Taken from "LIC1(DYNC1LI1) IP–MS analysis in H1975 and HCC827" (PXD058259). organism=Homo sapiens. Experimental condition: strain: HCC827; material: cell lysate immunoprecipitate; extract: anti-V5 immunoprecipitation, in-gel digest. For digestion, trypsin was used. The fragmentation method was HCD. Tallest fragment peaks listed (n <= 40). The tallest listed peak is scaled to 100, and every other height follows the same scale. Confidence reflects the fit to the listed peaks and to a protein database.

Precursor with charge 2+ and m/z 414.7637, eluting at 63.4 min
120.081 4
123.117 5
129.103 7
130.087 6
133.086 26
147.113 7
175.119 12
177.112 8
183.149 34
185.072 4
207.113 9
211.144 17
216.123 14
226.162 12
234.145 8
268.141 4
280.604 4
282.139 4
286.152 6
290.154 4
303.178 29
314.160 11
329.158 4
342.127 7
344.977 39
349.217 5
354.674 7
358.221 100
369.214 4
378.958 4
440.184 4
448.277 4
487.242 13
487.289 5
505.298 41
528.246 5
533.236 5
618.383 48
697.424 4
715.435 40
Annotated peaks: 147.113: y1 +K, 234.145: y2 +S, 448.277: y4 +TL, 505.298: y5 +G, 618.383: y6 +L, 715.435: y7 +P, 358.221: y7++, 211.144: b2 +LP, 129.103: y1-H2O, 130.087: y1-NH3, 487.289: y5-H2O, 697.424: y7-H2O, 349.217: y7-H2O++, 183.149: a2, 369.214: internal PLGT
Peptide: LPLGTLSK [99%]
Elemental formula: C38H69N9O11
Precursor mass error: +1.4 ppm
From protein: mRNA cap guanine-N(7) methyltransferase (RNMT, O43148)
Precursor neutral mass: 827.513 Da
Order not fixed by the main ion series: T5-L6